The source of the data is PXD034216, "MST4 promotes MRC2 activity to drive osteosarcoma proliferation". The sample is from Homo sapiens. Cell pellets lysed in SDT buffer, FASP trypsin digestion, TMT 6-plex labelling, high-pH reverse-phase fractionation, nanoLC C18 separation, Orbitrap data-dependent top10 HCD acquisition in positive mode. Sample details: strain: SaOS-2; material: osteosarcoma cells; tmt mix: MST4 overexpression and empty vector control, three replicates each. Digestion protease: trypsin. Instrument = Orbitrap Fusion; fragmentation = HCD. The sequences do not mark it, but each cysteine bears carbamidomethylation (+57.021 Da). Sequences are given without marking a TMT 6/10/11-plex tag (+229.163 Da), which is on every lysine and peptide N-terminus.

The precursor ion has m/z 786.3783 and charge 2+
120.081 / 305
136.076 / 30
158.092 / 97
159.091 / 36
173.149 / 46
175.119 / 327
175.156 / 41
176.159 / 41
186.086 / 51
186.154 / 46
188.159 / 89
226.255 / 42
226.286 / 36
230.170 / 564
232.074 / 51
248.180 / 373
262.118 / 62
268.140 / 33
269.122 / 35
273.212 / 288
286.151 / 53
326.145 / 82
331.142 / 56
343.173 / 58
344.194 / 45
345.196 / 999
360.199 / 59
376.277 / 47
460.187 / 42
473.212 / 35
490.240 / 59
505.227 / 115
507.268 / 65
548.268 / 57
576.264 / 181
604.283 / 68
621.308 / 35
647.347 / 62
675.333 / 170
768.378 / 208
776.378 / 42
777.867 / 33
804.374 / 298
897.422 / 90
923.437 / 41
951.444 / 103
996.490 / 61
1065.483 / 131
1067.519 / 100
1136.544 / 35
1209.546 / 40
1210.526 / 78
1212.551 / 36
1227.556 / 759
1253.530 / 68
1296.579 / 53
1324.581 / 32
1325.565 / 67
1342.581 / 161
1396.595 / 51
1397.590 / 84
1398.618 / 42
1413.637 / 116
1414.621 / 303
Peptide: N[Deamidated]CAVEFNFGQR [99%]
Mods: deamidation on N1 | Molecular formula: C65[13C]4H103N18[15N]O21S | Calculated monoisotopic mass: 1570.7401 Da | Backbone bonds with an ion: 9 of 10 | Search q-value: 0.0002 | Taxon: Homo sapiens | Measured neutral mass: 1570.742 Da
Peak annotations:
120.081 / 305 [imm(F)]
136.076 / 30 [?]
158.092 / 97 [y1-NH3]
159.091 / 36 [?]
173.149 / 46 [?]
175.119 / 327 [y1]
175.156 / 41 [?]
176.159 / 41 [?]
186.086 / 51 [GQ internal]
186.154 / 46 [?]
188.159 / 89 [?]
226.255 / 42 [?]
226.286 / 36 [?]
230.170 / 564 [intact tag]
232.074 / 51 [CA internal]
248.180 / 373 [?]
262.118 / 62 [FN internal]
268.140 / 33 [?]
269.122 / 35 [?]
273.212 / 288 [?]
286.151 / 53 [y2-NH3]
326.145 / 82 [?]
331.142 / 56 [CAV internal]
343.173 / 58 [y3-NH3]
344.194 / 45 [?]
345.196 / 999 [b1]
360.199 / 59 [y3]
376.277 / 47 [?]
460.187 / 42 [CAVE internal]
473.212 / 35 [?]
490.240 / 59 [y4-NH3]
505.227 / 115 [b2]
507.268 / 65 [y4]
548.268 / 57 [a3]
576.264 / 181 [b3]
604.283 / 68 [y5-NH3]
621.308 / 35 [y5]
647.347 / 62 [?]
675.333 / 170 [b4]
768.378 / 208 [y6]
776.378 / 42 [a5]
777.867 / 33 [parent-NH3^2]
804.374 / 298 [b5]
897.422 / 90 [y7]
923.437 / 41 [?]
951.444 / 103 [b6]
996.490 / 61 [y8]
1065.483 / 131 [b7]
1067.519 / 100 [y9]
1136.544 / 35 [?]
1209.546 / 40 [y10-H2O]
1210.526 / 78 [y10-NH3]
1212.551 / 36 [b8]
1227.556 / 759 [y10]
1253.530 / 68 [?]
1296.579 / 53 [?]
1324.581 / 32 [?]
1325.565 / 67 [?]
1342.581 / 161 [?]
1396.595 / 51 [?]
1397.590 / 84 [?]
1398.618 / 42 [?]
1413.637 / 116 [?]
1414.621 / 303 [?]